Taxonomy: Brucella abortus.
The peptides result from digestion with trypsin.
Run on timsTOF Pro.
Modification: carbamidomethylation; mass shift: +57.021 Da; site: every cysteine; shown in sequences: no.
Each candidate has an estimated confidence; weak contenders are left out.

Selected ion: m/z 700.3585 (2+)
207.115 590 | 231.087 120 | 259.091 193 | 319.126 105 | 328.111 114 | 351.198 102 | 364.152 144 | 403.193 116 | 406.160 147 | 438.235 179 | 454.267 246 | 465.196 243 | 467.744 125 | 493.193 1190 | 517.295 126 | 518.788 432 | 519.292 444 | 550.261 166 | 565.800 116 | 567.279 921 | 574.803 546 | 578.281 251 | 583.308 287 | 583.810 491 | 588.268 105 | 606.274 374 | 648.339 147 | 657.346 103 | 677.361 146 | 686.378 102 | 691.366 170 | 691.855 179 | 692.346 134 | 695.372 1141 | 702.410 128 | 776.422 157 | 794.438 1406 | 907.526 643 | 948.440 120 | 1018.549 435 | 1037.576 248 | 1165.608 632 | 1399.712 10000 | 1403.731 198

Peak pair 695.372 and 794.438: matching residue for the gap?
A difference of 99.066 is observed; it matches valine (V), residue mass 99.068.

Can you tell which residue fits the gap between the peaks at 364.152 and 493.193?
The gap is 129.041, which matches glutamate (E), residue mass 129.043.

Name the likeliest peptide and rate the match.
- SFEEIVKESFGK 0.99

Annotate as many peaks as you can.
207.115	a(2)+
259.091	int(EE)
351.198	y(3)+
364.152	b(3)+
406.160	int(FEE)
438.235	y(4)+
454.267	y(8)++
465.196	a(4)+
493.193	b(4)+
518.788	y(9)++
519.292	y(9)++ 13C
567.279	y(5)+
574.803	y(10)-NH3++
578.281	a(5)+
583.308	y(10)++
588.268	b(5)-H2O+
606.274	b(5)+
648.339	y(11)-NH3++
677.361	y(6)-H2O+
691.855	parent-NH3++
695.372	y(6)+
776.422	y(7)-H2O+
794.438	y(7)+
907.526	y(8)+
1018.549	y(9)-H2O+
1165.608	y(10)+
1399.712	parent+

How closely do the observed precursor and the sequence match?
Error in ppm: -0.5 (calculated m/z 700.3588).

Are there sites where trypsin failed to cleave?
Total missed: 1 (after K7).

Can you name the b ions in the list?
b3, b4 and b5.